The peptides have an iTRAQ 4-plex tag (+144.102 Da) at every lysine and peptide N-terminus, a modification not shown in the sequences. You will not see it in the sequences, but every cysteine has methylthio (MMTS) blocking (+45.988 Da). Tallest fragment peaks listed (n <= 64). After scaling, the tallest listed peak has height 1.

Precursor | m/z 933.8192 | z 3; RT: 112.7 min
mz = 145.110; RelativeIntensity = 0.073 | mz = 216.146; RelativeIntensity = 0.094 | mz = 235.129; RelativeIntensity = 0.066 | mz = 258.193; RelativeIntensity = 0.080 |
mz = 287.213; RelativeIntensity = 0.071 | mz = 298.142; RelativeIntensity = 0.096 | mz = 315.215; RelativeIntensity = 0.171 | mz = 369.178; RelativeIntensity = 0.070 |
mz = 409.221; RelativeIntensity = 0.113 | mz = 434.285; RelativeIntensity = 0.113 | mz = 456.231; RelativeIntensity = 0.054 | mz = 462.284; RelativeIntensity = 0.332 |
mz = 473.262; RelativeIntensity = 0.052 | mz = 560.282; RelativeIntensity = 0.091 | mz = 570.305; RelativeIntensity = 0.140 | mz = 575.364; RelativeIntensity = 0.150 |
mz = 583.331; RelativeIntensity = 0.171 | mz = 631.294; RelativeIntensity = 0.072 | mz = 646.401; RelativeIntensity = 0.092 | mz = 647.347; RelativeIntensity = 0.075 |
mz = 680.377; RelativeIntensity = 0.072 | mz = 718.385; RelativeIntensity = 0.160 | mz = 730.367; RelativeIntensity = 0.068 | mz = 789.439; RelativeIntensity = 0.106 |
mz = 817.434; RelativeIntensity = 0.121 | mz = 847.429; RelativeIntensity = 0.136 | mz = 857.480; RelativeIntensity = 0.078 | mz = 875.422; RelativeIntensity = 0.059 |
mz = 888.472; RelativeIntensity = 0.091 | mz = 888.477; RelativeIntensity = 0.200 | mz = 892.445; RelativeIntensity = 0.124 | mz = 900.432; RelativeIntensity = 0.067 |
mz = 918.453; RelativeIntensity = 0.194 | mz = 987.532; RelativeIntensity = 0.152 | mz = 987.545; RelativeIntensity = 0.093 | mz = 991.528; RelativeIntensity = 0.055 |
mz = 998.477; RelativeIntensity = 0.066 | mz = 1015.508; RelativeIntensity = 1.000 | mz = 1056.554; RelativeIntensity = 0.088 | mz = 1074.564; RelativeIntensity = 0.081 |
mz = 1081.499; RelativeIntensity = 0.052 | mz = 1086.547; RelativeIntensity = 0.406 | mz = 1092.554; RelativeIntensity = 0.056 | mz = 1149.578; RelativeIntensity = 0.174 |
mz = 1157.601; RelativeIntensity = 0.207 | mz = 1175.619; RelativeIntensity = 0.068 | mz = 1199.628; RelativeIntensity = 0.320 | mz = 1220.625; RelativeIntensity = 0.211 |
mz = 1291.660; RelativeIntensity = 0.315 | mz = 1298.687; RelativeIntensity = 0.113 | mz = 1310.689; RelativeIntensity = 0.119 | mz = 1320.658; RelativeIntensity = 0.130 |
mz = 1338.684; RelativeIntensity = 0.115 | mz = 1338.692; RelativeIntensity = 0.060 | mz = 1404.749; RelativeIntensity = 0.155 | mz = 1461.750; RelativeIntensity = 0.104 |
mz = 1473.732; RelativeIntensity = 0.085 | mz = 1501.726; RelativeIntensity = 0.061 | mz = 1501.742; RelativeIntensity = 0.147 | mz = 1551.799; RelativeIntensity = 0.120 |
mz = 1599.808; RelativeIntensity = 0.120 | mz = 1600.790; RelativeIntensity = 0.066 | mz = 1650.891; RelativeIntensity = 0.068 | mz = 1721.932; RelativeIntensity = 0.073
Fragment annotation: 647.35 [y6]; 718.39 [y7]; 847.43 [y8]; 918.45 [y9]; 1015.51 [y10]; 1086.55 [y11]; 1199.63 [y12]; 1298.69 [y13]; 1461.75 [y14]; 258.19 [b1]; 583.33 [b4]; 680.38 [b5]; 817.43 [b6]; 409.22 [b6^2+]; 888.48 [b7]; 987.55 [b8]; 1074.56 [b9]; 1175.62 [b10]; 1338.69 [b11]; 1501.74 [b12]; 1600.79 [b13]; 900.43 [y9-H2O]; 998.48 [y10-NH3]; 1056.55 [b9-H2O]; 1157.60 [b10-H2O]; 1320.66 [b11-H2O]; 789.44 [a6]; 1310.69 [a11]; 631.29 [int PNNPHA]; 145.11 [whole tag]
Best hit: LPNNPHAVSTYYVLAPAEASSNLAR
Est. probability: 99%
Competing matches: n/a
Monoisotopic mass: 2798.4473 Da | Bond coverage: 17 of 24 | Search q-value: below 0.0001 | Protein match: Glutamyl-tRNA(Gln) amidotransferase subunit A (gatA, A0A2W1K098) | Position in protein: 298-322 | Observed mass: 2798.436 Da

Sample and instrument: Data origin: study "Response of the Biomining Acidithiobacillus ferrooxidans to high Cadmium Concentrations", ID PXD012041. Species: Acidithiobacillus ferrooxidans ATCC 53993. The digesting enzyme was trypsin. Recorded on TripleTOF 5600.